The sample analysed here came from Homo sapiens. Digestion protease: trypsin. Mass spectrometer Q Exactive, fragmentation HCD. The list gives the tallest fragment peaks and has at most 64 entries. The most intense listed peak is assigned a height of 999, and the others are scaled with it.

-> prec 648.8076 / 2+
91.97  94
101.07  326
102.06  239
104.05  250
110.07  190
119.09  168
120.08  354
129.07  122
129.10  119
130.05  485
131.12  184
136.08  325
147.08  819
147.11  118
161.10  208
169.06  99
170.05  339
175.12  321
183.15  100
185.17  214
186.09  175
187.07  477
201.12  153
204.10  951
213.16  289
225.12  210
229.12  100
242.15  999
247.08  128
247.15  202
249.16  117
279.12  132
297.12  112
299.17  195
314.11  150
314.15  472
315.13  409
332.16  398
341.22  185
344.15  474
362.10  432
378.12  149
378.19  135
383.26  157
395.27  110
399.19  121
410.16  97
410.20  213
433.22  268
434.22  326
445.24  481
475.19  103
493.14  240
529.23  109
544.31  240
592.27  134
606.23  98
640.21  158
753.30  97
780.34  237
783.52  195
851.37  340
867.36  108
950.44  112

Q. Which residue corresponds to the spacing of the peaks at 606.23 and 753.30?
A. Taking the difference yields 147.07, in agreement with phenylalanine (F), residue mass 147.07.

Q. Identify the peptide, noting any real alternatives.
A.
- IDDMMFVLQGQ	0.99

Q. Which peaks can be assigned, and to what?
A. y2 at 204.10; y1 at 147.08; y1-NH3 at 130.05; y4 at 445.24; y2-NH3 at 187.07; b3 at 344.15; y3-H2O at 314.15; DDM internal at 362.10; y3-NH3 at 315.13; y3 at 332.16; Imm-F at 120.08; Imm-Q at 101.07; Imm-M at 104.05; y5 at 544.31; DDMM internal at 493.14; LQG internal at 299.17; VLQ internal at 341.22; y2-H2O at 186.09; a2 at 201.12; DMM internal at 378.12; MFV internal at 378.19; y1-H2O at 129.07; b4 at 475.19; b2 at 229.12; b5 at 606.23; b6 at 753.30; MMF internal at 410.16

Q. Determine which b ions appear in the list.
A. b2, b3, b4, b5 and b6.